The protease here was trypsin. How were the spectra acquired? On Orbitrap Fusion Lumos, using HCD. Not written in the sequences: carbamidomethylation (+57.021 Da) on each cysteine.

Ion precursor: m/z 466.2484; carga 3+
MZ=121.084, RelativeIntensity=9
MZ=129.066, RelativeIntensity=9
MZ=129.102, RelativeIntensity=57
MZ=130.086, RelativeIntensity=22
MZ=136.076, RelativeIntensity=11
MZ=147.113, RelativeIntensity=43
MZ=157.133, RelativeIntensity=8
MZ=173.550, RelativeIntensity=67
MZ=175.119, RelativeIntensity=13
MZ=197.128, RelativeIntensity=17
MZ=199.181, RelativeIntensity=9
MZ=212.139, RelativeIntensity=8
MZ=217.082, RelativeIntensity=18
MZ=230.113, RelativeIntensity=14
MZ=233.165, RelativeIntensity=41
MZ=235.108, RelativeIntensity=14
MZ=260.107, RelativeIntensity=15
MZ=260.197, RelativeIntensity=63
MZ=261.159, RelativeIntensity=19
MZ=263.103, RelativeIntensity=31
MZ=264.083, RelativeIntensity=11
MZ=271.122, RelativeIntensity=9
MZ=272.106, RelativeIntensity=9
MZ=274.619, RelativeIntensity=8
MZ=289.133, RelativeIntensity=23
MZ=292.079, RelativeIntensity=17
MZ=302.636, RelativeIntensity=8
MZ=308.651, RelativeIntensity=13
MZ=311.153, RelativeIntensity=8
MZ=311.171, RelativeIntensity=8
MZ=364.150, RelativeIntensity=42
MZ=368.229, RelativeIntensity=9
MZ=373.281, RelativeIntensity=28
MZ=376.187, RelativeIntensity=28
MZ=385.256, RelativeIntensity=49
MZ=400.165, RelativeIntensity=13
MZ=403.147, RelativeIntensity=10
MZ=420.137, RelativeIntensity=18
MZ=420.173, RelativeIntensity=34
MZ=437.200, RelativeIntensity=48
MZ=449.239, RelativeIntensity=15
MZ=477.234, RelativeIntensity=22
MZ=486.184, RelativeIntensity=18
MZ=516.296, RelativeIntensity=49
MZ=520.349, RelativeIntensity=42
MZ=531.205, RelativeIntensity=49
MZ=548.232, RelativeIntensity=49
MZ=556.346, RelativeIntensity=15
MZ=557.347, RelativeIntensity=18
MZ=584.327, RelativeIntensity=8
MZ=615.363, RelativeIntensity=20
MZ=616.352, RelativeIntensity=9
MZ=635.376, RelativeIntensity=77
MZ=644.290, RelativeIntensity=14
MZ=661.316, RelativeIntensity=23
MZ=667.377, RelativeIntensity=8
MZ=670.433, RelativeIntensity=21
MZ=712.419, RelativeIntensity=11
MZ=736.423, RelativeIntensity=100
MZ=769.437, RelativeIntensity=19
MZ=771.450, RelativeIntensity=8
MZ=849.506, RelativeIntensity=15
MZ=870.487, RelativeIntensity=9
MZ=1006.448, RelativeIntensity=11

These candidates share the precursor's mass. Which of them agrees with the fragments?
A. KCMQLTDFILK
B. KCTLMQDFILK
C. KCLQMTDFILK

Answer: A (KCMQLTDFILK). Matched ions (b and y): 12 for A, 6 for B and 8 for C.

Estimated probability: 0.99
Fragment matches: {"129.102": "y1-H2O", "130.086": "y1-NH3", "147.113": "y1", "217.082": "TD internal", "233.165": "FI-CO internal", "235.108": "DF-CO internal", "260.107": "MQ internal", "260.197": "y2", "261.159": "FI internal", "263.103": "DF internal", "264.083": "CM-CO internal", "271.122": "b2-H2O", "272.106": "b2-NH3", "274.619": "b4(2+)", "289.133": "b2", "292.079": "CM internal", "364.150": "TDF internal", "373.281": "y3", "376.187": "DFI internal", "403.147": "b3-NH3", "420.137": "CMQ internal", "420.173": "b3", "477.234": "LTDF internal", "520.349": "y4", "531.205": "b4-NH3", "548.232": "b4", "635.376": "y5", "644.290": "b5-NH3", "661.316": "b5", "736.423": "y6", "849.506": "y7", "1006.448": "b8-H2O"}